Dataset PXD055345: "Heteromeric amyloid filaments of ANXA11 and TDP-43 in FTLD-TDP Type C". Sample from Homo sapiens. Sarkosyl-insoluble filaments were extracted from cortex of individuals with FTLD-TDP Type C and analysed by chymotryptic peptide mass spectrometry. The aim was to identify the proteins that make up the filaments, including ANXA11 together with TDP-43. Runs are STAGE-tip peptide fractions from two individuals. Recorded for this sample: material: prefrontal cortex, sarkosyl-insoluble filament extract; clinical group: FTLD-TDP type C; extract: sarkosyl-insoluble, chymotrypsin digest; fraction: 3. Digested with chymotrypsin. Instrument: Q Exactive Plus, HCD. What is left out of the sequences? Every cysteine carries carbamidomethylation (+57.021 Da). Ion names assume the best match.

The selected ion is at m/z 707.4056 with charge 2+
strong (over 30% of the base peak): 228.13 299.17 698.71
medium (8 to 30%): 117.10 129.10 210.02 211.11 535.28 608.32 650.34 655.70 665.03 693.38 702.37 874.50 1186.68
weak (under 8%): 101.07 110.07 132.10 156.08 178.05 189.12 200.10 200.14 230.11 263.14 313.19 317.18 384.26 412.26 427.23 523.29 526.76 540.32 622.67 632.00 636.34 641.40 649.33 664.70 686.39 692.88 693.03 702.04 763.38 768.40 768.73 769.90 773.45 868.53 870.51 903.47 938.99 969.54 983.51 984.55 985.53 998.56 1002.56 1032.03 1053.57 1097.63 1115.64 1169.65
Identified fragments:
mz,ion
132.10,y1
189.12,y2
317.18,y3
773.45,y7
874.50,y8
1002.56,y9
1115.64,y10
1186.68,y11
228.13,b2
299.17,b3
412.26,b4
540.32,b5
868.53,b8
1097.63,b10
427.23,y4-H2O
984.55,y9-H2O
985.53,y9-NH3
1169.65,y11-NH3
211.11,b2-NH3
523.29,b5-NH3
200.14,a2
384.26,a4
313.19,int QAL
101.07,immonium Q
Putative peptide: VQALQTKVTQQGL
Confidence in the match: 99%
Mods: none
Molecular formula: C61H108N18O20
Monoisotopic mass: 1412.7987 Da
Precursor mass error: -1.5 ppm
Explained intensity: 36%
Backbone bonds with an ion: 9 of 12
From protein: Fatty acid synthase (FASN, P49327)
Location: 1145-1157
Measured neutral mass: 1412.797 Da
Order not fixed by the main ion series: V1-Q2, K7-V8, T9-Q10